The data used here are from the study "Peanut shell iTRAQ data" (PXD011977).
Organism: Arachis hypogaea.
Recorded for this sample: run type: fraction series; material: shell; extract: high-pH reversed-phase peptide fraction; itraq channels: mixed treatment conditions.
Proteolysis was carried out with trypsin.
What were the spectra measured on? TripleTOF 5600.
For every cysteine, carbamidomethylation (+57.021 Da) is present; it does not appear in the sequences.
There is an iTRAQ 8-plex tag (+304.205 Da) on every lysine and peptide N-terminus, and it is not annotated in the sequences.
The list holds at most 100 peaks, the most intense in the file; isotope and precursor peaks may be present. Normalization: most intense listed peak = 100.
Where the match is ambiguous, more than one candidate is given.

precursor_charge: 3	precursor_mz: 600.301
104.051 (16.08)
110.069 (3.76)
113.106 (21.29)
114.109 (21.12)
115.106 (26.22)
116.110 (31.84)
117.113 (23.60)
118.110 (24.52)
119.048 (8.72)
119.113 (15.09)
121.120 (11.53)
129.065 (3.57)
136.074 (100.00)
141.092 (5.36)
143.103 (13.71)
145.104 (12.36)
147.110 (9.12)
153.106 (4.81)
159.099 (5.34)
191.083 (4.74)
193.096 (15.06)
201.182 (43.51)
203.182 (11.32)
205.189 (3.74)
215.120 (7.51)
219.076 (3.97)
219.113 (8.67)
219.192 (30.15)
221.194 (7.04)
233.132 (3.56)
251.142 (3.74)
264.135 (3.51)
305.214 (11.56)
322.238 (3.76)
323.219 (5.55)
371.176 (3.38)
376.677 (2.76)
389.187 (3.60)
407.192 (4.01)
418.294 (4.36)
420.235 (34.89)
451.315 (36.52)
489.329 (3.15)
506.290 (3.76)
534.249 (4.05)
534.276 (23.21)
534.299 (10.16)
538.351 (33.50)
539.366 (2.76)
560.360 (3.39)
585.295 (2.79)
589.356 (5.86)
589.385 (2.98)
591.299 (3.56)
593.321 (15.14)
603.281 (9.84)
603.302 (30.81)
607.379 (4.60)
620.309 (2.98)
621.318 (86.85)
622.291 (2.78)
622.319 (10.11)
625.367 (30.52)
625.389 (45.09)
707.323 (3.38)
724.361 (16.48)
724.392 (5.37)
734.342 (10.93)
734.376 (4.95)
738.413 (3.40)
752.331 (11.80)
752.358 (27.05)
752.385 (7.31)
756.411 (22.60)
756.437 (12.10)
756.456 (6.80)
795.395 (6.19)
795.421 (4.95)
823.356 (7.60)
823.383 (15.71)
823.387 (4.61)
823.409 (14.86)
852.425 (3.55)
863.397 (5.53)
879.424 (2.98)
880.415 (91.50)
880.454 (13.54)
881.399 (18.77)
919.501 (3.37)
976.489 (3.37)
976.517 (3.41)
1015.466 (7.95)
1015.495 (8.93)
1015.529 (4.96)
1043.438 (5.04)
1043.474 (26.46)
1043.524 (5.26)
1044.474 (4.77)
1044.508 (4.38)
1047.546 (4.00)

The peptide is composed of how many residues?
The peptide has 11 residues.

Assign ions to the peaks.
imm M at 104.051 | reporter ion at 113.106 | reporter ion at 114.109 | reporter ion at 115.106 | reporter ion at 116.110 | reporter ion at 117.113 | reporter ion at 118.110 | reporter ion at 119.113 | reporter ion at 121.120 | internal AG at 129.065 | imm Y at 136.074 | cleaved tag at 305.214 | b1 at 420.235 | y1 at 451.315 | a2 at 506.290 | b2 at 534.276 | y2 at 538.351 | a3 at 593.321 | b3-H2O at 603.302 | y3-H2O at 607.379 | b3 at 621.318 | b3 iso1 at 622.319 | y3 at 625.389 | a4 at 724.361 | b4-H2O at 734.342 | y4-H2O at 738.413 | b4 at 752.358 | y4 at 756.411 | a5 at 795.395 | b5 at 823.387 | a6 at 852.425 | b6-NH3 at 863.397 | b6 at 880.415 | y5 at 919.501 | y6 at 976.517 | b7 at 1043.474 | b7 iso1 at 1044.474 | y7 at 1047.546

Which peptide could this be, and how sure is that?
DNSMAGYMSSK [0.99]

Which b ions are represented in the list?
b1, b2, b3, b4, b5, b6 and b7.

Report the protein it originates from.
Histidine kinase/HSP90-like ATPase domain-containing protein (Ahy_B01g052015, A0A445AND8), residues 592 to 602; number of other genes with the same peptide: 3.

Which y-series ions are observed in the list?
y1, y2, y3, y4, y5, y6 and y7.

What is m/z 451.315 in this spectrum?
Identity of m/z 451.315: y1 - the last residue (K), charge 1+.